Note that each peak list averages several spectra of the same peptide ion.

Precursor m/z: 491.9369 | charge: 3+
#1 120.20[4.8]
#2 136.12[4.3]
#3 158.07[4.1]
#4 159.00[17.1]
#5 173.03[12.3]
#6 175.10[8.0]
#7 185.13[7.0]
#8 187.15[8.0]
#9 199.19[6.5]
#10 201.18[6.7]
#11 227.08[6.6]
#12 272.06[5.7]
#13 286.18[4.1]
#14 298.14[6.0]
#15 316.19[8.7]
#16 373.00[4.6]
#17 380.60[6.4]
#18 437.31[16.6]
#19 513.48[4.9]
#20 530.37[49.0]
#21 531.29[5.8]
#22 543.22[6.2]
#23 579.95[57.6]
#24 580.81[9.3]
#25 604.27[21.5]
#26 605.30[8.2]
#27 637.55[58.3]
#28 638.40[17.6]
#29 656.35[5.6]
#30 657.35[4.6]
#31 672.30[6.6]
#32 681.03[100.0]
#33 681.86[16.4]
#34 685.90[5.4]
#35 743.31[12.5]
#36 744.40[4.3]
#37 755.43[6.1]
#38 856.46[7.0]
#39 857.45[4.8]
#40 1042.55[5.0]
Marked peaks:
  175.10 y1 +R
  604.27 y6
  380.60 y7++ +R
  437.31 y8++ +I
  530.37 y9++ +W
  579.95 y10++ +V
  637.55 y11++ +D
  681.03 y12++ +S
  201.18 b2 +LS
  316.19 b3 +D
  158.07 y1-NH3
  272.06 y3-NH3
  743.31 y7-NH3
  856.46 y8-NH3
  1042.55 y9-NH3
  298.14 b3-H2O
  173.03 a2
  120.20 F immonium
  159.00 W immonium
  605.30 y6 13C
  744.40 y7-NH3 13C
  857.45 y8-NH3 13C
Top candidate: LSDVWIRPAFGGR (0.99)
Modified residues: none
Molecular formula: C68H104N20O17
Protein: FACT complex subunit SPT16 (SPT16, Q8H6B1)
Location: 665-677
Species: Zea mays

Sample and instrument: Species of origin: Zea mays. Precursor fragmentation: HCD. The fragment scans are low resolution (about ±0.5 m/z).